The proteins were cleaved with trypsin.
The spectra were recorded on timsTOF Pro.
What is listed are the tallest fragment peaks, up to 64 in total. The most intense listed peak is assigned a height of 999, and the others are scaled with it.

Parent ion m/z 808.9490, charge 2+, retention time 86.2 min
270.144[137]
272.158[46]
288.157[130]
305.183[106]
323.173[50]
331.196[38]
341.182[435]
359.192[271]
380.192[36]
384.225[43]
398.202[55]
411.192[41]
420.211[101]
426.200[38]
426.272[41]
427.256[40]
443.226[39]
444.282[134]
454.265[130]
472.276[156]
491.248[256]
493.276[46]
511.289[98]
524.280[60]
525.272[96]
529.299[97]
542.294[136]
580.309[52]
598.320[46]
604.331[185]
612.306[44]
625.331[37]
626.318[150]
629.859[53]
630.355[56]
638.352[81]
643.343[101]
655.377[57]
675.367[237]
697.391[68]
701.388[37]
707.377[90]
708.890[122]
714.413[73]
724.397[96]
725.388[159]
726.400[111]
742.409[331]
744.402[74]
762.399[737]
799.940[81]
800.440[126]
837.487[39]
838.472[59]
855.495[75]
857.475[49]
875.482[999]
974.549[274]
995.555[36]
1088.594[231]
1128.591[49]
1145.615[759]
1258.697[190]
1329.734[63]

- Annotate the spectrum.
  305.183 [y3]; 420.211 [y4]; 491.248 [y5]; 604.331 [y6]; 675.367 [y7]; 762.399 [y8]; 875.482 [y9]; 974.549 [y10]; 1088.594 [y11]; 1145.615 [y12]; 1258.697 [y13]; 629.859 [y13²⁺]; 1329.734 [y14]; 708.890 [y15²⁺]; 288.157 [b3]; 359.192 [b4]; 472.276 [b5]; 529.299 [b6]; 643.343 [b7]; 742.409 [b8]; 855.495 [b9]; 857.475 [y9-H2O]; 1128.591 [y12-NH3]; 270.144 [b3-H2O]; 341.182 [b4-H2O]; 454.265 [b5-H2O]; 511.289 [b6-H2O]; 625.331 [b7-H2O]; 626.318 [b7-NH3]; 724.397 [b8-H2O]; 725.388 [b8-NH3]; 837.487 [b9-H2O]; 838.472 [b9-NH3]; 995.555 [b11-H2O]; 331.196 [a4]; 444.282 [a5]; 714.413 [a8]; 799.940 [precursor-H2O²⁺]; 800.440 [precursor-NH3²⁺]; 384.225 [internal LGNV]; 630.355 [y13²⁺+i]

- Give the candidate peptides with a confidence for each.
  SLSALGNVISALADGTK
P(correct): 0.99

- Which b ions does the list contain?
  b3, b4, b5, b6, b7, b8 and b9.